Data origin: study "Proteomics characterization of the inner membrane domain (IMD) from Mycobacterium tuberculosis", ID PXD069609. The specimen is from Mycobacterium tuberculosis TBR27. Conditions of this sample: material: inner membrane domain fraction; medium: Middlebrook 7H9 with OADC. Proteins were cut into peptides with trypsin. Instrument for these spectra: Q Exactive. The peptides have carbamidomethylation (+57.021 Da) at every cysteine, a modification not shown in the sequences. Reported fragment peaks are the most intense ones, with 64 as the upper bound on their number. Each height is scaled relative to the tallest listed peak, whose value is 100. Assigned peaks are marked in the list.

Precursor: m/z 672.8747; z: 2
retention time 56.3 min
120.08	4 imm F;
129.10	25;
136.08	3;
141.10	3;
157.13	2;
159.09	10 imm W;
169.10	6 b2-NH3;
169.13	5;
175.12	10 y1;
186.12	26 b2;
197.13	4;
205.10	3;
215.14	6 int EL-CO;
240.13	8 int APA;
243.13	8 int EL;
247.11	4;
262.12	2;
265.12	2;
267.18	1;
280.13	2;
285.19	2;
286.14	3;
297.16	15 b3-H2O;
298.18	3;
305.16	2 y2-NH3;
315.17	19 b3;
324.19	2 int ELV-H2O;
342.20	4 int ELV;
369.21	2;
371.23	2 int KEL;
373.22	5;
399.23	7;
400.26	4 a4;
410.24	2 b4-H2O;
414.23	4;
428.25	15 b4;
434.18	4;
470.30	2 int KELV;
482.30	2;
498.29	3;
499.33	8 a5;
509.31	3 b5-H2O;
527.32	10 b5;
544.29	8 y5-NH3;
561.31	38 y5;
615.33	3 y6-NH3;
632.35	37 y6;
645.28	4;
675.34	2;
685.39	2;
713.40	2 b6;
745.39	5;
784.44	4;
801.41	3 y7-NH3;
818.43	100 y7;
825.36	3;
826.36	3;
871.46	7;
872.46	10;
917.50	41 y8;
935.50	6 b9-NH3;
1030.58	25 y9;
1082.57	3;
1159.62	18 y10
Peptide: GKELVWAPAAFR (0.99)
Chemical formula: C64H97N17O15; Monoisotopic mass: 1343.7350 Da; Mass error: -0.1 ppm; Intensity explained: 77%; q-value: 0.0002; Protein match: Decaprenylphosphoryl-2-keto-beta-D-erythro-pentose reductase (dprE2, P9WGS9); Organism: Mycobacterium tuberculosis